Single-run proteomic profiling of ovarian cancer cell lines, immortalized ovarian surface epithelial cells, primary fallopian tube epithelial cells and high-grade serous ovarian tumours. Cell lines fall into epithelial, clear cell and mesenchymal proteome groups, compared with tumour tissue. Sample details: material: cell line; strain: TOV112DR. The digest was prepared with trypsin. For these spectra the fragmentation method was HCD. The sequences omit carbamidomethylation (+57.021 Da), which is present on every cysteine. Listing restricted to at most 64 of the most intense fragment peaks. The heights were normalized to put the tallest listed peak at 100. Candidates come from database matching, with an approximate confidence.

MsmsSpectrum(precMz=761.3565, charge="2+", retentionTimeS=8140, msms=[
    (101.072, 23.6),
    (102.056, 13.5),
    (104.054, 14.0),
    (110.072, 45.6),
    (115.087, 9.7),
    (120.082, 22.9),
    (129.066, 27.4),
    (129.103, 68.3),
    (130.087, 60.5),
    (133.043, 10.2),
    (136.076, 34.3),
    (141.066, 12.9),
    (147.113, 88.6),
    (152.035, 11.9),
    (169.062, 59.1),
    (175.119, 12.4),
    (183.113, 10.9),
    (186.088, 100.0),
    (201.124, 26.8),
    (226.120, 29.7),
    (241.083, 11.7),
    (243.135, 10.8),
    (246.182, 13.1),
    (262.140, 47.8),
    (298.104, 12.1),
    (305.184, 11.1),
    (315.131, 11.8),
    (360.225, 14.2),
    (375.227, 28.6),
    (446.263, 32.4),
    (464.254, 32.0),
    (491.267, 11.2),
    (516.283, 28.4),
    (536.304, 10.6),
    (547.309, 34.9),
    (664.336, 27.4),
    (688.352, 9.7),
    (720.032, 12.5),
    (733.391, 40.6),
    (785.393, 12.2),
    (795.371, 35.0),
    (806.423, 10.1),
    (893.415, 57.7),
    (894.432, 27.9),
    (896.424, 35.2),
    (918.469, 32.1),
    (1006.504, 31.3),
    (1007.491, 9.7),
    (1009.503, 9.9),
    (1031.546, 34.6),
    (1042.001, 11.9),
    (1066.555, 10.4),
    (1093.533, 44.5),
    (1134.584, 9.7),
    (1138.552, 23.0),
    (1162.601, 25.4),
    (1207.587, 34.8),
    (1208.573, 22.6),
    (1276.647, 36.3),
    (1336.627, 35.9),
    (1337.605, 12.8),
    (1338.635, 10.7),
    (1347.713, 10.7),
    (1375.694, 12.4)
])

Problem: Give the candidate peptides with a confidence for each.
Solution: GQENSLCWTALDK
ID confidence: 99%
Alternative assignments: n/a

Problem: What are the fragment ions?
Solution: Q immonium 101.072, E immonium 102.056, y1-H2O 129.103, y1-NH3 130.087, C(cam) immonium 133.043, y1 147.113, b2-NH3 169.062, internal SL-H2O 183.113, b2 186.088, internal SL 201.124, y2 262.140, b3-NH3 298.104, b3 315.131, y3 375.227, y4 446.263, y5 547.309, y6 733.391, y7 893.415, y8 1006.504, y9 1093.533, y10 1207.587, y11 1336.627